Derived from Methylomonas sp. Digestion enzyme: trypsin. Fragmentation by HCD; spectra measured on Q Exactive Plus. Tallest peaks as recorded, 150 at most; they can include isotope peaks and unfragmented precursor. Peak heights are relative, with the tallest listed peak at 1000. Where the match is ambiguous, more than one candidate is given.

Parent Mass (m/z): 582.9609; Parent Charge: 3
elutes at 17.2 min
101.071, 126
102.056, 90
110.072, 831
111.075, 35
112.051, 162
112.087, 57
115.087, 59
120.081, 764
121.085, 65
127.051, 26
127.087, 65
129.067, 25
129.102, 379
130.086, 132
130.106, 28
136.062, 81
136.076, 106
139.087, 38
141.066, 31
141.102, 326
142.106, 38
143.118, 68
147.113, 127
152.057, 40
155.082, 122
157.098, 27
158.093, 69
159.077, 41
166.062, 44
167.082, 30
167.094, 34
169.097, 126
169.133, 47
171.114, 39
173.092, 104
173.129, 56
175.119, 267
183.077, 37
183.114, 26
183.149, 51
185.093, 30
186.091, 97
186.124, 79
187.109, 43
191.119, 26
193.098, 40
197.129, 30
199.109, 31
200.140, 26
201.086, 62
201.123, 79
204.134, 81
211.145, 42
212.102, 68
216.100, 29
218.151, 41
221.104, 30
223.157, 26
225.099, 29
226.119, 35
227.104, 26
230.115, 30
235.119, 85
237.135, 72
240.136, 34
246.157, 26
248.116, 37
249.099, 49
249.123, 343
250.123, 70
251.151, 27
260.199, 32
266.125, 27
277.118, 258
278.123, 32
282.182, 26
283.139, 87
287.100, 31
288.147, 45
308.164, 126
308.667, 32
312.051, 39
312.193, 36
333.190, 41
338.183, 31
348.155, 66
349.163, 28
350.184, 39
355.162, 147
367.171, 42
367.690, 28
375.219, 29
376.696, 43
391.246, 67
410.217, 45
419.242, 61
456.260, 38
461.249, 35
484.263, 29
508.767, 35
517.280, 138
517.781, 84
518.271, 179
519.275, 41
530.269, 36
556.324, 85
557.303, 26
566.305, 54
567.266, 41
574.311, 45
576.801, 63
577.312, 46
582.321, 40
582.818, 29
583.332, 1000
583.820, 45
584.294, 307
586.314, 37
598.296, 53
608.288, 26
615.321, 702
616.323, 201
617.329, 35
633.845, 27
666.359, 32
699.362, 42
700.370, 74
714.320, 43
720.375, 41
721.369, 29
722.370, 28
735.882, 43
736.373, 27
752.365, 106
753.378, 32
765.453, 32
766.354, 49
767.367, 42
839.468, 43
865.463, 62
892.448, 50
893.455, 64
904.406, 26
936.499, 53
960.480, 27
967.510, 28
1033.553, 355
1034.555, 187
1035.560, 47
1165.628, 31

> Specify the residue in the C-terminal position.
The residue is arginine (R).

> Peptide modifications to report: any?
No, none.

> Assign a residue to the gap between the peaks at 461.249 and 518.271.
Delta = 57.022; match: glycine (G) (residue mass 57.021).

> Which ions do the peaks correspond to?
101.071: immonium Q
102.056: immonium E
110.072: immonium H
111.075: immonium H iso1
112.087: immonium R-NH3
120.081: immonium F
121.085: immonium F iso1
127.087: internal PG-CO
141.066: internal SA-H2O
141.102: internal PA-CO
142.106: internal PA-CO iso1
155.082: internal PG
158.093: y(1)-NH3
159.077: internal SA
169.097: internal PA
173.092: internal AT
175.119: y(1)
183.077: internal EA-H2O
201.086: internal EA
212.102: internal TQ-H2O
216.100: internal QS
223.157: internal LH-CO
230.115: internal TQ
235.119: internal HP
246.157: y(2)
249.123: a(2)
250.123: a(2) iso1
251.151: internal LH
266.125: internal QH
277.118: b(2)
278.123: b(2) iso1
282.182: internal PAL
283.139: internal PGQ
308.164: y(6)++
308.667: y(6)++ iso1
333.190: y(3)
348.155: b(3)
349.163: internal TQH-H2O
367.171: internal TQH
367.690: y(7)-H2O++
376.696: y(7)++
419.242: internal HPAL
461.249: y(4)
508.767: y(10)-NH3++
517.280: y(10)++
517.781: y(10)++ iso1
518.271: y(5)
519.275: y(5) iso1
576.801: y(11)-H2O++
598.296: y(6)-NH3
615.321: y(6)
616.323: y(6) iso1
617.329: y(6) iso2
700.370: y(13)++
714.320: b(6)
735.882: y(14)++
865.463: y(8)
936.499: y(9)
1033.553: y(10)
1034.555: y(10) iso1
1035.560: y(10) iso2

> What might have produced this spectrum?
FEATQHPALHPGQSAR [99%]